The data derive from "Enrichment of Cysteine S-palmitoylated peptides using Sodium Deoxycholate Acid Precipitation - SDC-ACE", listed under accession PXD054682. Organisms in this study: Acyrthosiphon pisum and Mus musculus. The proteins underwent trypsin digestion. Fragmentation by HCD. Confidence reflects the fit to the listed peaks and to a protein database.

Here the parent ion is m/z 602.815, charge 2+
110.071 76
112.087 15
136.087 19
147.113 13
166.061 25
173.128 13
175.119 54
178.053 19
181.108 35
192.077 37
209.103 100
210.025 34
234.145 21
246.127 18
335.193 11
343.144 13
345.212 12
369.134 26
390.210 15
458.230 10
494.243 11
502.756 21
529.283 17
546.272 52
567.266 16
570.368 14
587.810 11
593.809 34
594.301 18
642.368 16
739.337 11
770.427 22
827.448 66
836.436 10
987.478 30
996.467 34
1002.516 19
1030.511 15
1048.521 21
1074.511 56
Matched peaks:
175.119 y1 +R
390.210 y3 +SQ
502.756 y9++
546.272 y10++ +S
1030.511 b10
529.283 y4-NH3
642.368 y5-NH3
770.427 y7-NH3
827.448 y8-NH3
987.478 y9-NH3
494.243 y9-NH3++
1074.511 y10-NH3
343.144 b3-H2O
173.128 a2
1002.516 a10
593.809 precursor-H2O++
594.301 precursor-NH3++
112.087 imm(R-NH3)
Suggested sequence: ISC[+57.0215]GGAIRSQR
Match confidence: 90%
Modifications: carbamidomethylation on C3
Calculated monoisotopic mass: 1203.6142 Da
Explained intensity: 46%
Cleavages seen: 4 of 10
Protein match: Titin (Ttn, A2ASS6)
Protein's organism: Mus musculus
Residues whose order the peaks leave open: C3-R8, S9-Q10